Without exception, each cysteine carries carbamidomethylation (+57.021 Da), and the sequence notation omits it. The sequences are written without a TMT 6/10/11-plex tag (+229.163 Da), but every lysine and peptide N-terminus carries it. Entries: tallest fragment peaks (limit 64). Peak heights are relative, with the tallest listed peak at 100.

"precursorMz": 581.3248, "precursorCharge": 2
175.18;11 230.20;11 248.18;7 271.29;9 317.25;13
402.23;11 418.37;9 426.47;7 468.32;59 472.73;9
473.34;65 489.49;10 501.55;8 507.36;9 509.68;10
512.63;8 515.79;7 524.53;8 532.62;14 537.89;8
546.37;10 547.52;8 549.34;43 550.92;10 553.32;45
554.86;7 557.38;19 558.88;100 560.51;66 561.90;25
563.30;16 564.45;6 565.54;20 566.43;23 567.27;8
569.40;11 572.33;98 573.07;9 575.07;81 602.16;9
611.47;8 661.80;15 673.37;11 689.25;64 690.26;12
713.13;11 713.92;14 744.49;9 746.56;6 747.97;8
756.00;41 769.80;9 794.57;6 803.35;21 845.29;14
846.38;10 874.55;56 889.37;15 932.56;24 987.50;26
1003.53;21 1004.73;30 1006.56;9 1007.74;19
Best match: STAAEGGALR
ID confidence: secure
Modified residues: only the fixed ones | Calculated mass: 1160.6352 Da | Precursor mass error: -0.2 ppm | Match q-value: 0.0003 | Source protein: Polymorphic outer membrane protein (PAPYR_6115, A0ABQ8UFY3) | Position in protein: 964-973 | Neutral mass: 1160.635 Da | Residues the ladder does not order: none
Explained peaks:
- y1, 175.18
- b1, 317.25
- b2, 418.37
- y5, 473.34
- b3, 489.49
- b4, 560.51
- prec-H2O 2+, 572.33
- y6, 602.16
- y7, 673.37
- b5, 689.25
- b5 M+1, 690.26
- y8, 744.49
- b6, 746.56
- b7, 803.35
- y9, 845.29
- b8, 874.55
- b9, 987.50

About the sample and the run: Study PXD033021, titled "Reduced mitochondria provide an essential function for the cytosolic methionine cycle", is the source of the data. Material from Paratrimastix pyriformis was analysed. Experimental condition: material: cells; tmt channels: differential centrifugation subcellular fractions (LOPIT). Proteolytic enzyme: trypsin. Acquisition details: instrument Orbitrap Fusion, fragmentation CID. Fragment tolerance: 0.5 m/z.